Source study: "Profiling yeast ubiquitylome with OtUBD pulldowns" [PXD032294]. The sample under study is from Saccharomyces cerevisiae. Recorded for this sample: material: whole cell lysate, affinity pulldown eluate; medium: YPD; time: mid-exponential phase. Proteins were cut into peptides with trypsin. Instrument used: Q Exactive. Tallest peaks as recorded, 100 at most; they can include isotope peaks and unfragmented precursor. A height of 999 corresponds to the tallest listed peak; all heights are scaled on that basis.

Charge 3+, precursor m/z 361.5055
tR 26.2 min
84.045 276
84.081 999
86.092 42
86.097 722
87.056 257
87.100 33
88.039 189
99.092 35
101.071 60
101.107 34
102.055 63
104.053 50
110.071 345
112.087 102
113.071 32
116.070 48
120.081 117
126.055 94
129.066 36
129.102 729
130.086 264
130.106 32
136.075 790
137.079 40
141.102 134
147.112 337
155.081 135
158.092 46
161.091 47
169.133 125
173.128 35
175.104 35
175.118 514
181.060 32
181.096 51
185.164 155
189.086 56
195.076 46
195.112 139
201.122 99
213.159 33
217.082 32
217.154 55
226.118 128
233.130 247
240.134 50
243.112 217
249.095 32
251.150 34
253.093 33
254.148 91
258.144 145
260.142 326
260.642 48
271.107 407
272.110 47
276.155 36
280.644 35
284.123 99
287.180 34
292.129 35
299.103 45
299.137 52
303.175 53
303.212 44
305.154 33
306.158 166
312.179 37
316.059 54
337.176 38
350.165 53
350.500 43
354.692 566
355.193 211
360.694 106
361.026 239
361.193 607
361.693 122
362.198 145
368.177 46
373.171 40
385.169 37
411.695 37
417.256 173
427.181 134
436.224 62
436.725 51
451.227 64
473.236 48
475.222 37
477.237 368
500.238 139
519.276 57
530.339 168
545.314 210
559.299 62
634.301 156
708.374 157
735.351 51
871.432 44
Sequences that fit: {"M(+15.99)LSTDDKEK": 0.99}
Elemental formula: C43H75N11O19S | Mass error: -1.4 ppm | Cleavages seen: 6 of 8 | Protein match: Acetyl-CoA carboxylase (ACC1, Q00955) | Residues the ladder does not order: M1-L2, D6-K7
Peak identities: 147.112 y1, 276.155 y2, 519.276 y4, 260.142 y4 2+, 634.301 y5, 735.351 y6, 368.177 y6 2+, 411.695 y7 2+, 129.102 y1-H2O, 130.086 y1-NH3, 258.144 y2-H2O, 500.238 b5-CH4SO, 233.130 a2, 373.171 int. DKE, 84.045 Imm-E-H2O, 84.081 Imm-K-NH3, 86.097 Imm-L/I, 88.039 Imm-D, 101.107 Imm-K, 102.055 Imm-E, 104.053 Imm-M, 87.100 Imm-L/I isotope, 130.106 y1-H2O isotope, 260.642 y4 2+ isotope